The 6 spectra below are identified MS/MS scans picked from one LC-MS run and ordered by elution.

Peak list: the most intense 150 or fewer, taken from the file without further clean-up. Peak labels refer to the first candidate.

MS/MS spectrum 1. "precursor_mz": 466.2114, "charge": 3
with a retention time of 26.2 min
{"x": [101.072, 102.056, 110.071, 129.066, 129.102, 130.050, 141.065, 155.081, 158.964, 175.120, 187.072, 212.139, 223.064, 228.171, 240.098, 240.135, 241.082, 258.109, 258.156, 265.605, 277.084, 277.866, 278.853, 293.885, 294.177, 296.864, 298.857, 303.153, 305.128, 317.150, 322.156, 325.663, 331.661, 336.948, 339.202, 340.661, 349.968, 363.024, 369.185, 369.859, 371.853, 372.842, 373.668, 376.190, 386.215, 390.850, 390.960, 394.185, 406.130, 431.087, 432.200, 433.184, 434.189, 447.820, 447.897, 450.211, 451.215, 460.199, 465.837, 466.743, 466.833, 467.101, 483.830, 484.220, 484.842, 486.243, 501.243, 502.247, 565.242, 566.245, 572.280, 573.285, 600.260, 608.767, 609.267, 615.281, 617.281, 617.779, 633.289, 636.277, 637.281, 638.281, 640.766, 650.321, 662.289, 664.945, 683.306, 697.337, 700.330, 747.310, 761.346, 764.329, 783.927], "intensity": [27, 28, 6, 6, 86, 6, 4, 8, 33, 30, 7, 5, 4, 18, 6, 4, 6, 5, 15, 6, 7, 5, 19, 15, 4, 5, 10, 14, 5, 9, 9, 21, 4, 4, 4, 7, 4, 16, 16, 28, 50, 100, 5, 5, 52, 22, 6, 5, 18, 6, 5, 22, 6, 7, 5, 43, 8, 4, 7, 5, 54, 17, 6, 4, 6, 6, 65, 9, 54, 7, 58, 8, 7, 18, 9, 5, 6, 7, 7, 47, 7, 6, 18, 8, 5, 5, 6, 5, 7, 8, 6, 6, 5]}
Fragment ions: 175.120 is y1, 322.156 is y2, 450.211 is y3, 565.242 is y4, 636.277 is y5, 764.329 is y6, 228.171 is b2, 633.289 is b5, 317.150 is b5^2, 761.346 is b6, 258.156 is y2-CH4SO, 305.128 is y2-NH3, 386.215 is y3-CH4SO, 432.200 is y3-H2O, 433.184 is y3-NH3, 501.243 is y4-CH4SO, 572.280 is y5-CH4SO, 747.310 is y6-NH3, 373.668 is y6-H2O^2, 640.766 is y10-NH3^2, 486.243 is b4-H2O, 615.281 is b5-H2O, 460.199 is precursor-H2O^3, 406.130 is M[Oxidation]EE internal, 101.072 is immonium Q, 102.056 is immonium E, 434.189 is y3-NH3 isotope, 451.215 is y3 isotope, 502.247 is y4-CH4SO isotope, 566.245 is y4 isotope, 573.285 is y5-CH4SO isotope, 637.281 is y5 isotope, 638.281 is y5 2nd isotope
Proposed sequence: VKM[Oxidation]EEQADQM[Oxidation]R [very strong]
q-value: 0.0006
Order not shown by the fragments: V1-K2, M3-E5

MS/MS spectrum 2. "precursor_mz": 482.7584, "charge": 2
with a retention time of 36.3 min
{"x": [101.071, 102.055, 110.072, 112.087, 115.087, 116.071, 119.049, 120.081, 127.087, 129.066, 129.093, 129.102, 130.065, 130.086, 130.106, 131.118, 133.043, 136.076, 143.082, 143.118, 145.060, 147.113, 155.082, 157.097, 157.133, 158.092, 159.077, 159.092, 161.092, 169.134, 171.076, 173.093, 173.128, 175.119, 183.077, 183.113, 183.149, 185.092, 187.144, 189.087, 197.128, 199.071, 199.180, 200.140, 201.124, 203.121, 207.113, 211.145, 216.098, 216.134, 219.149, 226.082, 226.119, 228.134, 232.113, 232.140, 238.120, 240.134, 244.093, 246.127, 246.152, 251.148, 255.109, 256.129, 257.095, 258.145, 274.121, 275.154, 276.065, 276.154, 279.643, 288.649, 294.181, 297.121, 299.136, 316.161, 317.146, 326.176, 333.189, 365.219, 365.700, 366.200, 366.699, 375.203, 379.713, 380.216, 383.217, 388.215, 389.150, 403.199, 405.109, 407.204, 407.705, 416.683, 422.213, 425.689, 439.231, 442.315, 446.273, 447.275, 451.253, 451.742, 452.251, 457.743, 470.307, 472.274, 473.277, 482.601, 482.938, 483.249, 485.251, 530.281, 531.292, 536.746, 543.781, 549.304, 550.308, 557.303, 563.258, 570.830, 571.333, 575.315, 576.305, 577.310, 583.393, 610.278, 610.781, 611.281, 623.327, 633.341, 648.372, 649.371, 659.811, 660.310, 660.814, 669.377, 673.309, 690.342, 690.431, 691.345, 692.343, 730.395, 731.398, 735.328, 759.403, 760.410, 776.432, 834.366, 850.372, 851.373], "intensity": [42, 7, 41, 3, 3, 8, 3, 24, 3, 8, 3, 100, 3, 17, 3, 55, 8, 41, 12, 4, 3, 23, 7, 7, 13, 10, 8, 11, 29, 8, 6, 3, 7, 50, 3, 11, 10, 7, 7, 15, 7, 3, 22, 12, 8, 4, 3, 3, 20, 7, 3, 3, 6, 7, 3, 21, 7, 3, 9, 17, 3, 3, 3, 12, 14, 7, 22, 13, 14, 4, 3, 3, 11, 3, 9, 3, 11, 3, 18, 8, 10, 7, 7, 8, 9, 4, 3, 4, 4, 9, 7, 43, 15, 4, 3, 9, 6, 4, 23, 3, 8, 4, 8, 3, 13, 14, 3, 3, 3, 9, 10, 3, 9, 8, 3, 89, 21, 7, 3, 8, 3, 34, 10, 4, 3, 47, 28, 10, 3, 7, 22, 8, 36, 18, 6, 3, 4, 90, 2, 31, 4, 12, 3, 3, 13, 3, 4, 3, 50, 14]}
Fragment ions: 147.113 is y1, 294.181 is y2, 365.219 is y3, 452.251 is y4, 549.304 is y5, 275.154 is y5^2, 648.372 is y6, 776.432 is y7, 189.087 is b2, 317.146 is b3, 129.102 is y1-H2O, 130.086 is y1-NH3, 531.292 is y5-H2O, 759.403 is y7-NH3, 379.713 is y7-H2O^2, 171.076 is b2-H2O, 299.136 is b3-H2O, 161.092 is a2, 238.120 is PSA-H2O internal, 256.129 is PSA internal, 403.199 is PSAF internal, 101.071 is immonium Q, 120.081 is immonium F, 130.106 is y1-H2O isotope, 380.216 is y7-H2O^2 isotope, 550.308 is y5 isotope, 649.371 is y6 isotope, 760.410 is y7-NH3 isotope
Proposed sequence: TSQVPSAFK [very strong]
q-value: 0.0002
Order not shown by the fragments: T1-S2

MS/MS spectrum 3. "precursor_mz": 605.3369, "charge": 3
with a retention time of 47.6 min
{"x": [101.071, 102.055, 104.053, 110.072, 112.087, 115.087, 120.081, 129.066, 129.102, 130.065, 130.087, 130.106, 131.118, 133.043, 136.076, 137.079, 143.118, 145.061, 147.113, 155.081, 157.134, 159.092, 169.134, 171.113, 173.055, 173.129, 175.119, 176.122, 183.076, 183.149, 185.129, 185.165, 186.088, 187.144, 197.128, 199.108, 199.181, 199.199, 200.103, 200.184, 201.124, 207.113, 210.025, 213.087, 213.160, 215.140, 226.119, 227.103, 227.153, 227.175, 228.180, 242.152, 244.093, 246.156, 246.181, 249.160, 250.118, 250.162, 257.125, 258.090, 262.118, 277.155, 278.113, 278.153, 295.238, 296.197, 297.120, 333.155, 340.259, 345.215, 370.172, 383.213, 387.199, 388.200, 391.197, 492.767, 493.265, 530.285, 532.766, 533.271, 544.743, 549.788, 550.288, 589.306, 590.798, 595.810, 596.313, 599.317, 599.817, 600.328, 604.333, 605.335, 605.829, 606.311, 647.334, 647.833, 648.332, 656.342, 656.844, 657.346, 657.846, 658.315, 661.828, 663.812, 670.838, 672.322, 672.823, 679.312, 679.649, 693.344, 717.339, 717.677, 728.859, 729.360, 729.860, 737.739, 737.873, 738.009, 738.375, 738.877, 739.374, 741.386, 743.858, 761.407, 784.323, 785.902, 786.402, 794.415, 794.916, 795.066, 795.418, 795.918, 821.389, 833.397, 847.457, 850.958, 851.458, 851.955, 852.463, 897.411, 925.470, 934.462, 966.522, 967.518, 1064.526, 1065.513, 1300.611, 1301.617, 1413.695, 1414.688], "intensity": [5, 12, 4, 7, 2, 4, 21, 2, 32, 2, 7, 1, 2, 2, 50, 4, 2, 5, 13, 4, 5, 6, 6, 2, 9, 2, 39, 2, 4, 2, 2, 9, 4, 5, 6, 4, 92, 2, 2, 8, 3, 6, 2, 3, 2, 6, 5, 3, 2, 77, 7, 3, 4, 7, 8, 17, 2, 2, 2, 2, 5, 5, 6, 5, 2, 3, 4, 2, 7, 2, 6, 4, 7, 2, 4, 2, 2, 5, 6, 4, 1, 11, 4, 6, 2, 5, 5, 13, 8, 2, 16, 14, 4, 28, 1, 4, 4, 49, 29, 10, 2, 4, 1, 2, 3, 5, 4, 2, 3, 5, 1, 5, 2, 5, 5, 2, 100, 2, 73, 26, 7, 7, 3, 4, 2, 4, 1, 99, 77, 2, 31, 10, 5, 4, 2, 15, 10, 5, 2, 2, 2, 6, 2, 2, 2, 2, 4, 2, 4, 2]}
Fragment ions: 175.119 is y1, 387.199 is y3, 741.386 is y7, 492.767 is y9^2, 549.788 is y10^2, 599.317 is y11^2, 656.342 is y12^2, 737.873 is y13^2, 794.415 is y14^2, 850.958 is y15^2, 227.175 is b2, 340.259 is b3, 370.172 is y3-NH3, 647.334 is y12-H2O^2, 647.833 is y12-NH3^2, 729.360 is y13-NH3^2, 785.902 is y14-NH3^2, 199.181 is a2, 605.335 is precursor^3, 143.118 is GI-CO internal, 145.061 is SG internal, 171.113 is GI internal, 213.087 is PD internal, 249.160 is IY-CO internal, 250.118 is YN-CO internal, 277.155 is IY internal, 278.113 is YN internal, 391.197 is IYN internal, 112.087 is immonium R-NH3, 136.076 is immonium Y, 137.079 is immonium Y isotope, 176.122 is y1 isotope, 200.184 is a2 isotope, 228.180 is b2 isotope, 250.162 is IY-CO internal isotope, 388.200 is y3 isotope, 493.265 is y9^2 isotope, 550.288 is y10^2 isotope, 599.817 is y11^2 isotope, 648.332 is y12-NH3^2 isotope, 656.844 is y12^2 isotope, 657.346 is y12^2 2nd isotope, 657.846 is y12^2 3rd isotope, 729.860 is y13-NH3^2 isotope, 738.375 is y13^2 isotope, 738.877 is y13^2 2nd isotope, 739.374 is y13^2 3rd isotope, 786.402 is y14-NH3^2 isotope, 794.916 is y14^2 isotope, 795.418 is y14^2 2nd isotope, 795.918 is y14^2 3rd isotope, 851.458 is y15^2 isotope, 851.955 is y15^2 2nd isotope, 852.463 is y15^2 3rd isotope
Proposed sequence: LLIYNVNSRPSGIPDR [very strong]
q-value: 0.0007
Order not shown by the fragments: S8-R9, P10-I13, P14-D15

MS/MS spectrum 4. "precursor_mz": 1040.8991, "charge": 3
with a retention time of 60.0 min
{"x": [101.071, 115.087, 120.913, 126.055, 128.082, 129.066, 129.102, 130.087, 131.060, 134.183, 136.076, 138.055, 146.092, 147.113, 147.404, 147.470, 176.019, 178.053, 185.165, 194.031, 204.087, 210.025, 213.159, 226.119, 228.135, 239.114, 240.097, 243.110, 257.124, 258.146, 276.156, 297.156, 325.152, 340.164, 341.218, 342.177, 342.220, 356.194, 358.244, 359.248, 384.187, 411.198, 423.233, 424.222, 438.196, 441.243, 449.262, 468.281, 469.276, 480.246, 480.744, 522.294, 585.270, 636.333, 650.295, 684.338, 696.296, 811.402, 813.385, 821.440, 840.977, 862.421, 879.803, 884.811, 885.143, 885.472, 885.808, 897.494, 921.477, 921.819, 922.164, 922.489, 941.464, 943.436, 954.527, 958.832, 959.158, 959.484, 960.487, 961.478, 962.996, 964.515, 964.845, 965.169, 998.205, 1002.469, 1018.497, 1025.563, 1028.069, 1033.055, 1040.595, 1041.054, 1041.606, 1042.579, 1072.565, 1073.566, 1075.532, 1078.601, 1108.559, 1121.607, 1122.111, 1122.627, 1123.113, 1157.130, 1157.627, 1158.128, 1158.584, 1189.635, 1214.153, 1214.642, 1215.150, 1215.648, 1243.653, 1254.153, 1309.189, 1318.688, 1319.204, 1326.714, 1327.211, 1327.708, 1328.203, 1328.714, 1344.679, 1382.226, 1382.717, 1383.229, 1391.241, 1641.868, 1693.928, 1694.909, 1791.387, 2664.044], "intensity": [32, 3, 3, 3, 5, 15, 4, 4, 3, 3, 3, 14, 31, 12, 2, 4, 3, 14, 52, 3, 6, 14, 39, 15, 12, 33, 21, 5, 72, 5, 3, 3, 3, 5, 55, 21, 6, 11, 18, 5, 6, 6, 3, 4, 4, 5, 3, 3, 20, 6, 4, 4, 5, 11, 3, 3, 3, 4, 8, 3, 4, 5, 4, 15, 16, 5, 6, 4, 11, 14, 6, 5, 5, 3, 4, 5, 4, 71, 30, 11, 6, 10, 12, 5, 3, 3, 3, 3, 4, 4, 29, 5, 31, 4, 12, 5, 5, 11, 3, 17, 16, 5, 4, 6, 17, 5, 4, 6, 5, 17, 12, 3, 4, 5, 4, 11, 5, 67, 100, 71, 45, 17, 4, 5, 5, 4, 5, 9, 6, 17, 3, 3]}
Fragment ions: 147.113 is y1, 276.156 is y2, 522.294 is y4, 636.333 is y5, 862.421 is y7, 959.484 is y8, 480.246 is y8^2, 1072.565 is y9, 897.494 is y16^2, 1121.607 is y20^2, 1157.130 is y21^2, 1214.153 is y22^2, 1326.714 is y24^2, 213.159 is b2, 341.218 is b3, 469.276 is b4, 1694.909 is b15, 129.102 is y1-H2O, 130.087 is y1-NH3, 258.146 is y2-H2O, 941.464 is y8-H2O, 1382.226 is y25-NH3^2, 185.165 is a2, 340.164 is PQN internal, 356.194 is VQQ internal, 411.198 is PQNA internal, 438.196 is PPEN internal, 684.338 is PPENFV internal, 101.071 is immonium Q, 342.220 is b3 isotope, 480.744 is y8^2 isotope, 960.487 is y8 isotope, 1073.566 is y9 isotope, 1122.111 is y20^2 isotope, 1157.627 is y21^2 isotope, 1158.128 is y21^2 2nd isotope, 1327.211 is y24^2 isotope, 1327.708 is y24^2 2nd isotope, 1328.203 is y24^2 3rd isotope, 1382.717 is y25-NH3^2 isotope, 1383.229 is y25-NH3^2 2nd isotope
Proposed sequence: LVQQPQNASTFINRPALGILPPENFVEK [very strong]
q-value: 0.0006
Order not shown by the fragments: L1-V2, P5-Q6, S9-I12, N13-P15, A16-I19, P22-E23, F25-V26
Likely interfering peptide: QNVVPTVVAVGGDVDADVLSK/2 at m/z 1041.56, with 243.110 is b2, 342.177 is b3, 441.243 is b4, 961.478 is y9, 1018.497 is y10, 1075.532 is y11, 1641.868 is y17

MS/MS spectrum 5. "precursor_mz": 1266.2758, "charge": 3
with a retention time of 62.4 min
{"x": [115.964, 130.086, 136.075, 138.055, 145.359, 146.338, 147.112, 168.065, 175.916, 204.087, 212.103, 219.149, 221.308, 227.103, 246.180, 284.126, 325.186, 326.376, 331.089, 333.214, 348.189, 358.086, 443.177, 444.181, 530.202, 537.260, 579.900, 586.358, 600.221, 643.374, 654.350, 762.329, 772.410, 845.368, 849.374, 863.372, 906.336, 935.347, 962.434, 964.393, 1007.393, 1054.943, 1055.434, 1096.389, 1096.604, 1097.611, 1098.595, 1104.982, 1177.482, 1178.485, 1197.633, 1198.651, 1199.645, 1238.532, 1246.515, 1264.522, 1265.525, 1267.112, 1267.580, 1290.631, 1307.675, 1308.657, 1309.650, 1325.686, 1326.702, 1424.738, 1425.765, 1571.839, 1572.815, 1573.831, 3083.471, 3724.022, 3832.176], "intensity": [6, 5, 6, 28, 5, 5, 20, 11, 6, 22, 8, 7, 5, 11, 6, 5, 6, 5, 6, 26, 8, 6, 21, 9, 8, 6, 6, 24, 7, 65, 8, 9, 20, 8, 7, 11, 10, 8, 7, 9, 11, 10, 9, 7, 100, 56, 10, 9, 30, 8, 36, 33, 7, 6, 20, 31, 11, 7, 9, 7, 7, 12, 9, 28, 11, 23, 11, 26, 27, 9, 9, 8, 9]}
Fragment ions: 147.112 is y1, 246.180 is y2, 333.214 is y3, 586.358 is y6, 643.374 is y7, 772.410 is y8, 1096.604 is y11, 1197.633 is y12, 1325.686 is y13, 1571.839 is y15, 906.336 is b8, 1007.393 is b9, 1177.482 is b11, 1264.522 is b12, 130.086 is y1-NH3, 1307.675 is y13-H2O, 1308.657 is y13-NH3, 654.350 is y13-H2O^2, 1246.515 is b12-H2O, 1054.943 is b20-H2O^2, 212.103 is PN internal, 227.103 is PE internal, 284.126 is EGP internal, 325.186 is PNL internal, 348.189 is TVF internal, 443.177 is PETD internal, 136.075 is immonium Y, 444.181 is PETD internal isotope, 1097.611 is y11 isotope, 1178.485 is b11 isotope, 1265.525 is b12 isotope, 1309.650 is y13-NH3 isotope
Proposed sequence: GSETSHC[Carbamidomethyl]FTGLSPETDYGVTVFVQTPNLEGPGVSVK [strong]
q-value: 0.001
Order not shown by the fragments: G1-F8, G10-L11, P13-V21, F22-V23, P26-L28, P31-V33

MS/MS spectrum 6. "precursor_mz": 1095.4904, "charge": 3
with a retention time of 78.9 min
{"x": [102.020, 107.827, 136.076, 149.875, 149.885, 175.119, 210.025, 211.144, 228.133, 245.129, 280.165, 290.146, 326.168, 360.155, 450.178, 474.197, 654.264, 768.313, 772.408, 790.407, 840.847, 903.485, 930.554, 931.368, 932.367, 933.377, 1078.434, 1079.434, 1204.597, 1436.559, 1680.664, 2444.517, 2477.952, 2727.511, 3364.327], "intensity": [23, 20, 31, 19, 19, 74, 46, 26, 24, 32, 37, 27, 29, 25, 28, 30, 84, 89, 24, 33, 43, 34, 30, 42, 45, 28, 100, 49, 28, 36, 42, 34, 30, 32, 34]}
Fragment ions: 175.119 is y1, 290.146 is y2, 450.178 is y3, 654.264 is y5, 768.313 is y6, 931.368 is y7, 1078.434 is y8, 1436.559 is y11, 1680.664 is y13, 840.847 is y13^2, 790.407 is b8, 903.485 is b9, 772.408 is b8-H2O, 211.144 is PL internal, 228.133 is IN internal, 245.129 is PF internal, 326.168 is DPL internal, 360.155 is PFD internal, 474.197 is PFDN internal, 136.076 is immonium Y, 932.367 is y7 isotope, 933.377 is y7 2nd isotope, 1079.434 is y8 isotope
Proposed sequence: TAGYGINILGMDPLSTPFDNEFYNGFC[Carbamidomethyl]DR [strong]
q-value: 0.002
Order not shown by the fragments: T1-I8, G10-T16, P17-F18, D19-E21, G25-F26

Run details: The sample under study is from Felis catus. Sample details: strain: domestic short hair; material: kidney; health: AA amyloidosis with renal failure; setting: animal shelter. Digest: trypsin. Fragmentation by HCD; spectra measured on Q Exactive.